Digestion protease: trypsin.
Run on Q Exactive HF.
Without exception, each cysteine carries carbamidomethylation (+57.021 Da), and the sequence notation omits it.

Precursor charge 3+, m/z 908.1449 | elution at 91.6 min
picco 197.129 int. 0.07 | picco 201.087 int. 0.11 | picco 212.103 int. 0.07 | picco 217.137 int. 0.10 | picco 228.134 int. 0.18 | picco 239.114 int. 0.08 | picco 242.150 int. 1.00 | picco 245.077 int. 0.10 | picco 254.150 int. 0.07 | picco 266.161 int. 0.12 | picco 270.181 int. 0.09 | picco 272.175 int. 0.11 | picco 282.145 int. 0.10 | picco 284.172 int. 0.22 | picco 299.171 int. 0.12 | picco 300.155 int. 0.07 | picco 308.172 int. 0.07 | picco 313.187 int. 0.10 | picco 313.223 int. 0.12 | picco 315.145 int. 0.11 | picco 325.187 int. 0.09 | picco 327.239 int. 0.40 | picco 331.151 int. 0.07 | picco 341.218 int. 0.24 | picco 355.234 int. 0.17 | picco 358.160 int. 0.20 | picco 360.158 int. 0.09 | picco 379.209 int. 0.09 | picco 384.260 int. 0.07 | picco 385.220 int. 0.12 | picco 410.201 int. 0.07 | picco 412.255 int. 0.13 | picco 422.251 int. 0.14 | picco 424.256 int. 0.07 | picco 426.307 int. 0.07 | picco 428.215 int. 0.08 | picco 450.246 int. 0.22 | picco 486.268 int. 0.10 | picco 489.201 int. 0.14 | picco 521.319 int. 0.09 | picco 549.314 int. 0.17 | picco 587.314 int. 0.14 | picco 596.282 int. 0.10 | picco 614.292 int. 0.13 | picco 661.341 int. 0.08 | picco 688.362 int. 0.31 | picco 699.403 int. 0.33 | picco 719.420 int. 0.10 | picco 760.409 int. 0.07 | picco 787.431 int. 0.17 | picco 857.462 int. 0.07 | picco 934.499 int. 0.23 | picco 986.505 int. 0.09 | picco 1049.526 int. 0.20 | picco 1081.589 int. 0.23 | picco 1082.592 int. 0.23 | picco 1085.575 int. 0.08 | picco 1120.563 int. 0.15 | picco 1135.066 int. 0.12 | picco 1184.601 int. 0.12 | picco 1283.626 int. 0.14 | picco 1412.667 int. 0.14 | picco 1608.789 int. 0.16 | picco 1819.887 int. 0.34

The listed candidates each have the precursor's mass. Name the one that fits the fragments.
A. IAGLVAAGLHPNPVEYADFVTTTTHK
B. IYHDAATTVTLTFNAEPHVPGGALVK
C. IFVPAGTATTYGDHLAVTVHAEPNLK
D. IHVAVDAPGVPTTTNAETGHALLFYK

Answer: A
Matches among the b and y ions: 17 for A, 0 for B, 0 for C and 0 for D.

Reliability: confident
Interpreted peaks:
* 284.17 = y2
* 385.22 = y3
* 486.27 = y4
* 587.31 = y5
* 688.36 = y6
* 787.43 = y7
* 934.50 = y8
* 1049.53 = y9
* 1120.56 = y10
* 1283.63 = y11
* 1412.67 = y12
* 1608.79 = y14
* 1819.89 = y16
* 1135.07 = y21++
* 1184.60 = y22++
* 242.15 = b3
* 355.23 = b4
* 266.16 = y2-H2O
* 549.31 = b12-NH3++
* 327.24 = a4
* 197.13 = internal PV
* 212.10 = internal PN
* 239.11 = internal TH
* 270.18 = internal GLV
* 299.17 = internal VAAG
* 308.17 = internal GLH
* 313.19 = internal AAGL
* 341.22 = internal AGLV
* 379.21 = internal AGLH